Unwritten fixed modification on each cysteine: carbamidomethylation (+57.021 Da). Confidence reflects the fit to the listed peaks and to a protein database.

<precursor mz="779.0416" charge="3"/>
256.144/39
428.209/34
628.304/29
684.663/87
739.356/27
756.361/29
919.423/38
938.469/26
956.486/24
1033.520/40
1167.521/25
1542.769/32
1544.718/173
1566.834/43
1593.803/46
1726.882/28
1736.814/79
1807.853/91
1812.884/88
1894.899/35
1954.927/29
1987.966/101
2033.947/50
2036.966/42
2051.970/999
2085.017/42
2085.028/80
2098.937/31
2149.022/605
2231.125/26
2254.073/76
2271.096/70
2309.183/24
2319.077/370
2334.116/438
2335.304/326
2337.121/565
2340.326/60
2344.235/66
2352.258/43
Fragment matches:
628.30 y5
756.36 y6 +Q
919.42 y7 +Y
1736.81 y14
1807.85 y15 +A
1954.93 y16 +F
2051.97 y17 +P
684.66 y17(3+)
2149.02 y18 +P
1987.97 y17-64
2033.95 y17-18
2085.03 y18-64
256.14 a2
Proposed sequence: WPPFAVDLTM[+15.9949]ELYQHQESK (prob. 0.90)
Mods: oxidation on M10 | Formula: C107H155N25O32S | Calculated mass: 2334.0991 Da | Error: +1.7 ppm | Share of listed intensity explained: 45% | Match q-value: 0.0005 | From protein: Lysophosphatidic acid phosphatase type 6 (Acp6, Q8BP40) | Protein positions: 344-362 | Protein's organism: Mus musculus | Measured neutral mass: 2334.103 Da | Residues whose order the peaks leave open: V6-L12, H15-K19

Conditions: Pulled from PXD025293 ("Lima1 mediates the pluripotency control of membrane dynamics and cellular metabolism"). Species: Mus musculus. Proximity-biotinylated lysates (1 mg) digested with LysC/trypsin; biotinylated peptides enriched with anti-biotin antibody beads; C18 Stage tips; nanoElute C18 90 min gradient; timsTOF Pro positive mode PASEF. Sample conditions: treatment: proximity-dependent biotinylation of Lima1 interactors; extract: anti-biotin antibody enrichment of biotinylated peptides. Proteins were cut into peptides with trypsin. Mass spectrometer used: timsTOF Pro. Multiply charged fragments may be listed at their singly charged m/z, since the data were charge-deconvoluted.